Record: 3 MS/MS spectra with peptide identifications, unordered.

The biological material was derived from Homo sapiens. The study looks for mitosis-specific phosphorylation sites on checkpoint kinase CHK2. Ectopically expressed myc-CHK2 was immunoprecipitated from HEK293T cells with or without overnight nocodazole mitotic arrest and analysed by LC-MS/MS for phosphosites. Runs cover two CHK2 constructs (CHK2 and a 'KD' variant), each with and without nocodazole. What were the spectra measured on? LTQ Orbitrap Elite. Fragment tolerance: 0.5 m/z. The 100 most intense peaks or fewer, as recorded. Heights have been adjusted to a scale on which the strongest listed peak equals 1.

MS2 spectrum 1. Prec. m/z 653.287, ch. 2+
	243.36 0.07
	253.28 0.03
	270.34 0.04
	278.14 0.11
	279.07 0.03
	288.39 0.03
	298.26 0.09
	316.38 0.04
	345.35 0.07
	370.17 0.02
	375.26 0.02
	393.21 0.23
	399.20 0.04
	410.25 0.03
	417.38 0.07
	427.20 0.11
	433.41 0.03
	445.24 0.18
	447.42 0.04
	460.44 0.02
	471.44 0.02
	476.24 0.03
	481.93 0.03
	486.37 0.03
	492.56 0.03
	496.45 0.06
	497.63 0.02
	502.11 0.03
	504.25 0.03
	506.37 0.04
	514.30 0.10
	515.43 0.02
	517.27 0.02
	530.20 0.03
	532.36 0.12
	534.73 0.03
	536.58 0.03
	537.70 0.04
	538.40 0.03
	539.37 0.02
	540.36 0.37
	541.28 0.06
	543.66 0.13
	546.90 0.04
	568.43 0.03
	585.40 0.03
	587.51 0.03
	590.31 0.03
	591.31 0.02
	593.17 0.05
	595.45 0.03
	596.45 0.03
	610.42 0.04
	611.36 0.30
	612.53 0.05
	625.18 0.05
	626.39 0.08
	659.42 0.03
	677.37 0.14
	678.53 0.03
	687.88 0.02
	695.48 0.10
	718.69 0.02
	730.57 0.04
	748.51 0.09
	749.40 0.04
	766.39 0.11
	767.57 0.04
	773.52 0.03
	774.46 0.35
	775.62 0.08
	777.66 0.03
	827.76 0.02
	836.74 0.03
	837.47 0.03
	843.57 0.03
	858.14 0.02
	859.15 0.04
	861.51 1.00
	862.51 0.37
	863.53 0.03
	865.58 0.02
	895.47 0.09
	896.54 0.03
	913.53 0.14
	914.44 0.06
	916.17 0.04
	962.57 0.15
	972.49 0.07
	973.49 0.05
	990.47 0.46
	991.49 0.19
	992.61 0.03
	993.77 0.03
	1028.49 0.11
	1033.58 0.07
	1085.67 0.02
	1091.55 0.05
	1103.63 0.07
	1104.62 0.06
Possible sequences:
1. N(+0.98)SLESYAFN(+0.98)MK	99%
Measured neutral mass: 1304.559 Da
Labelled peaks: y7 (861.51), y8 (990.47), y4 (540.36), y7 iso1 (862.51), y6 (774.46), y5 (611.36), y3 (393.21), y8 iso1 (991.49), b4 (445.24), b6-H2O (677.37), b8 (913.53), b5 (532.36), b9 (1028.49), b4-H2O (427.20), y2 (278.14), b7 (766.39), b5-H2O (514.30), b6 (695.48), b3-H2O (298.26), b8-H2O (895.47), b7-H2O (748.51), y6 iso1 (775.62), y9 (1103.63), y8-H2O (972.49), y4 iso1 (541.28), b8 iso1 (914.44), y9 iso1 (1104.62), y5 iso1 (612.53), b7 iso1 (767.57), b6-H2O iso1 (678.53), b5-H2O iso1 (515.43), y3-H2O (375.26)

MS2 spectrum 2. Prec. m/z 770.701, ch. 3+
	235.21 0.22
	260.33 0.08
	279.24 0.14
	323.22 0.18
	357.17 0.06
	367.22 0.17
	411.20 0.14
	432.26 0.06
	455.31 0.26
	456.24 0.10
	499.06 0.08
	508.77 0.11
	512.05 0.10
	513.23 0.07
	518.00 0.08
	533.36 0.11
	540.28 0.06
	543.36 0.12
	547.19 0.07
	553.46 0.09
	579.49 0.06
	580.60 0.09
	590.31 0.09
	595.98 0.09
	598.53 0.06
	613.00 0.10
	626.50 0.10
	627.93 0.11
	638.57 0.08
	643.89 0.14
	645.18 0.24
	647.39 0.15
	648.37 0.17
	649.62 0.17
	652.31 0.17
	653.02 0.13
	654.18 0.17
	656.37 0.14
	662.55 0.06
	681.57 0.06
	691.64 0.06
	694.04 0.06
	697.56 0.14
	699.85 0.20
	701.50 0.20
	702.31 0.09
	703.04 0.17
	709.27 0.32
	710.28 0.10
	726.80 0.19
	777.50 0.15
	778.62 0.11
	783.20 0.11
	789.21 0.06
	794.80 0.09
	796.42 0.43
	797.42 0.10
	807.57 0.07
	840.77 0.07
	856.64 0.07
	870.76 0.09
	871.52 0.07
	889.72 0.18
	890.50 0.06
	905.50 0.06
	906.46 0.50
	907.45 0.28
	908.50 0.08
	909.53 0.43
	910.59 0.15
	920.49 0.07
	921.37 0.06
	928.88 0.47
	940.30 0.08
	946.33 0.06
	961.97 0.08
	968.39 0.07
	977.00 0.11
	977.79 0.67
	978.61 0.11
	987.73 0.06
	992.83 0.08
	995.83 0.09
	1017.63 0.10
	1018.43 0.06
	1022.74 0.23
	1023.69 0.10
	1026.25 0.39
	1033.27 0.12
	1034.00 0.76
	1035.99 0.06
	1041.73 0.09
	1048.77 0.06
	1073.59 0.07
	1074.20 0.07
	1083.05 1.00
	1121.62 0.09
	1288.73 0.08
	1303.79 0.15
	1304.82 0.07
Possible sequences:
1. DLKPENVLLS(+79.97)SQEEDC(+57.02)LIK	85%
2. DLKPENVLLSS(+79.97)QEEDC(+57.02)LIK	10%
The doubt is over which residue is modified.
Measured neutral mass: 2309.081 Da
Labelled peaks under the best match: b18-H3PO4^2+ (1034.00), y16^2+ (977.79), y7 (906.46), y15^2+ (928.88), b8 (909.53), b7 (796.42), b17^2+ (1026.25), y7 iso1 (907.45), b8^2+ (455.31), b9 (1022.74), y11^2+ (701.50), b15^2+ (889.72), y5 (648.37), b12^2+ (703.04), y11-H3PO4^2+ (652.31), b8 iso1 (910.59), y6 (777.50), y4 (533.36), b17-H3PO4^2+ (977.00), b14-H3PO4^2+ (783.20), b9^2+ (512.05), b7 iso1 (797.42), b9 iso1 (1023.69), y17^2+ (1041.73), y9 (1121.62), y8^2+ (518.00), y2 (260.33), y13^2+ (807.57), b18-H2O^2+ (1073.59), b3 (357.17)

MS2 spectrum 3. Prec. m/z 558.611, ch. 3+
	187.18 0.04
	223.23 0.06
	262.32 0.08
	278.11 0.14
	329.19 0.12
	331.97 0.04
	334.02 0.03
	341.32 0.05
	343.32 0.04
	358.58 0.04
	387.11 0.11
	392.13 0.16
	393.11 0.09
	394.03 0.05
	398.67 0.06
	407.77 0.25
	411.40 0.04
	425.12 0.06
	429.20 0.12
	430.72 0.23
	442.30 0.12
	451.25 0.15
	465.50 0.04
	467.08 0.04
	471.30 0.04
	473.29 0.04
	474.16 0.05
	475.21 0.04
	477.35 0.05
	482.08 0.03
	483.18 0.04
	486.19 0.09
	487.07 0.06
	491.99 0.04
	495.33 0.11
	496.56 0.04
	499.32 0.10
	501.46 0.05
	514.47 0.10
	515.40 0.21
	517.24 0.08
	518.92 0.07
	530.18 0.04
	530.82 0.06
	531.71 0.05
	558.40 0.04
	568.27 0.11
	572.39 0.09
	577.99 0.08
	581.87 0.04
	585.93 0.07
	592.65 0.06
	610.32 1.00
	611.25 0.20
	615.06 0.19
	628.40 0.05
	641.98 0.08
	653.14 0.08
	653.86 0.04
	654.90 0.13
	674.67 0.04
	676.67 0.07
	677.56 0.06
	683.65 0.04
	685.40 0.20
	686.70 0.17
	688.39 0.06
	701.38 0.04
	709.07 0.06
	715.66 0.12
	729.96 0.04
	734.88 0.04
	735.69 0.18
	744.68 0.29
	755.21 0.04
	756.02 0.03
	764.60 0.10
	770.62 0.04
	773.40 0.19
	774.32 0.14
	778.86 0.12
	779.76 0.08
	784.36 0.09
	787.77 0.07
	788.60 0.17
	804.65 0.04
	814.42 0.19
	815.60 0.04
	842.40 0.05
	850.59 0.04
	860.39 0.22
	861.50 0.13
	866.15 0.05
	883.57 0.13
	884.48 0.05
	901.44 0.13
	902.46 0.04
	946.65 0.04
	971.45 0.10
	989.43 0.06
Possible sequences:
1. VSAKN(+0.98)ALESYAFNMK	99%
Measured neutral mass: 1672.811 Da
Labelled peaks: y5 (610.32), y13^2+ (744.68), b8^2+ (407.77), y7^2+ (430.72), y7 (860.39), b7 (685.40), y5 iso1 (611.25), b8 (814.42), y6 (773.40), y3 (392.13), b9^2+ (451.25), y2 (278.11), b9 (901.44), y7 iso1 (861.50), b9-H2O^2+ (442.30), b11^2+ (568.27), y8^2+ (495.33), y8-H2O (971.45), b14^2+ (764.60), b6 (572.39), b12^2+ (641.98), y8 (989.43), b9 iso1 (902.46), b8 iso1 (815.60), b2 (187.18)